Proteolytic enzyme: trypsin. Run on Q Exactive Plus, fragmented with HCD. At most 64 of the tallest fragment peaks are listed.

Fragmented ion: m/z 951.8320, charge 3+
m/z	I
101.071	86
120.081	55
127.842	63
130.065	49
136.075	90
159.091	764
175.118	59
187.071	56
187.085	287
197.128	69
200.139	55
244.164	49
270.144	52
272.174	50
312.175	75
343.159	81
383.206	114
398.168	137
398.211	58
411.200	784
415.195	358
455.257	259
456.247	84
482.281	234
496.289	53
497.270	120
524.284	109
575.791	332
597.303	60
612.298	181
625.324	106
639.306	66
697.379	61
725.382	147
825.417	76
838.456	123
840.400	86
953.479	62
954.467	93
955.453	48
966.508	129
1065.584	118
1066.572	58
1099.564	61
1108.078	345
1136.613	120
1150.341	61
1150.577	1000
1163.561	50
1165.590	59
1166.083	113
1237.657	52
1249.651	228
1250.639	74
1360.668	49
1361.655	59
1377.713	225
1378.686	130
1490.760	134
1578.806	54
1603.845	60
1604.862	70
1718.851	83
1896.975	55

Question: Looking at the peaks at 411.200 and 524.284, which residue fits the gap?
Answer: The two peaks differ by 113.084; this matches leucine or isoleucine (L/I), residue mass 113.084.

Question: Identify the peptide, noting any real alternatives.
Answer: (-17.03)-QIWLDPATQVDLIQVPVEEVDGLHR
P(correct): 0.99

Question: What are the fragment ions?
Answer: [(1150.577, "y10"), (411.200, "b3"), (159.091, "imm. W"), (415.195, "int WLD"), (1108.078, "y20++"), (575.791, "y10++"), (482.281, "y4"), (1249.651, "y11"), (1377.713, "y12"), (612.298, "int PATQVD"), (1490.760, "y13"), (497.270, "int PATQV"), (383.206, "a3"), (1166.083, "y21++ M+1"), (524.284, "b4"), (625.324, "y11++"), (954.467, "y8"), (101.071, "imm. Q"), (343.159, "int QVD"), (825.417, "y7"), (312.175, "y2"), (1604.862, "y14 M+1"), (197.128, "a2"), (639.306, "b5"), (1099.564, "y20-NH3++"), (597.303, "y5"), (1603.845, "y14"), (175.118, "y1"), (1165.590, "y21++"), (496.289, "a4"), (270.144, "int PAT"), (1360.668, "y12-NH3")]

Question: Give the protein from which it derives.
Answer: Beta-fructofuranosidase (AXG93_411s1070, A0A176VH93), residues 477 to 501 (not unique: other genes encoding it, 1).